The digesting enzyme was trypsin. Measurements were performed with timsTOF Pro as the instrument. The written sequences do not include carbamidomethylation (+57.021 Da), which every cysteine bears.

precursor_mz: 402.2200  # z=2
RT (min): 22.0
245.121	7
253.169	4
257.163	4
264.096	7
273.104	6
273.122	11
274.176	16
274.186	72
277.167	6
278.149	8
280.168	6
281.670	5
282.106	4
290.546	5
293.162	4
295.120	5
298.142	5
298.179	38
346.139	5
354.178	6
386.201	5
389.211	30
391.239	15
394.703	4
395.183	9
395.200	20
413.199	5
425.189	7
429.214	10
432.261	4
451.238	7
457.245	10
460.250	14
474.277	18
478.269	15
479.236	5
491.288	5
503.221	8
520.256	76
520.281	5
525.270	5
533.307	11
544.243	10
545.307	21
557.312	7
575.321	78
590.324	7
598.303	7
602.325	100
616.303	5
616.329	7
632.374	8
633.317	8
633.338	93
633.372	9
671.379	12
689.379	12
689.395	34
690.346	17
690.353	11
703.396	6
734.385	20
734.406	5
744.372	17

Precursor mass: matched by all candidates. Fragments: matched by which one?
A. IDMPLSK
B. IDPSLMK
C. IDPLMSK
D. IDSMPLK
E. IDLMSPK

Candidate B: IDPSLMK.

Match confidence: 99%
Fragment matches:
- 575.321: y(5)
- 298.179: a(3)
- 395.200: b(4)-H2O
- 690.346: y(6)
- 478.269: y(4)
- 391.239: y(3)
- 460.250: y(4)-H2O
- 429.214: internal PSLM
- 278.149: y(2)
- 557.312: y(5)-H2O
- 413.199: b(4)
Apparently also in the isolation window: ATLMDVR, charge 2, m/z 403.21; its peaks: y(2) 274.186, y(3) 389.211, y(4) 520.256, y(5) 633.338, y(6) 734.385